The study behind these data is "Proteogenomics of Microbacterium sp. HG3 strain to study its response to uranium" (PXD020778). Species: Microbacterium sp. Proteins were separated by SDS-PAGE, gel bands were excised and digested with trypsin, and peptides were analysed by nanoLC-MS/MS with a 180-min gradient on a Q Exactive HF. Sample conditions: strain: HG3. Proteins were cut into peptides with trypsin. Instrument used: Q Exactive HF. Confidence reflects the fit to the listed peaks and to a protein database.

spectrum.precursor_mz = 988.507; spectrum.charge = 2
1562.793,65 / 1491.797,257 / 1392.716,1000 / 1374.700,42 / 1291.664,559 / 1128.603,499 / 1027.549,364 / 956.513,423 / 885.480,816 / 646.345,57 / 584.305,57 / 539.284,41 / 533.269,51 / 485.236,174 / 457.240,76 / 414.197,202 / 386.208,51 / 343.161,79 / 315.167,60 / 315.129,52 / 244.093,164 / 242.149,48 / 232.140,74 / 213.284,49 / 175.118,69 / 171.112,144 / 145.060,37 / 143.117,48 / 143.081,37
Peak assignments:
  175.12 y1 +R
  232.14 y2 +G
  533.27 y5 +TAE
  646.35 y6 +L
  885.48 y9 +PAA
  956.51 y10 +A
  1027.55 y11 +A
  1128.60 y12 +T
  1291.66 y13 +Y
  1392.72 y14 +T
  1491.80 y15 +V
  1562.79 y16 +A
  171.11 b2 +VA
  242.15 b3 +A
  414.20 b5 +N(deam)G
  485.24 b6 +A
  584.31 b7 +V
  1374.70 y14-H2O
  143.12 a2
  457.24 a6
  143.08 int AA
  244.09 int AN(deam)G
  315.13 int AAN(deam)G
  343.16 int N(deam)GAV
Match: VAAN(deam)GAVTYTAAPAALTAEGR (fairly high, 95%)
Elemental formula: C85H138N24O30; Matched intensity: 96%; Backbone bonds with an ion: 14 of 20; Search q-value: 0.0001; Order not fixed by the main ion series: V1-A2, N4-G5, P13-A15, T17-E19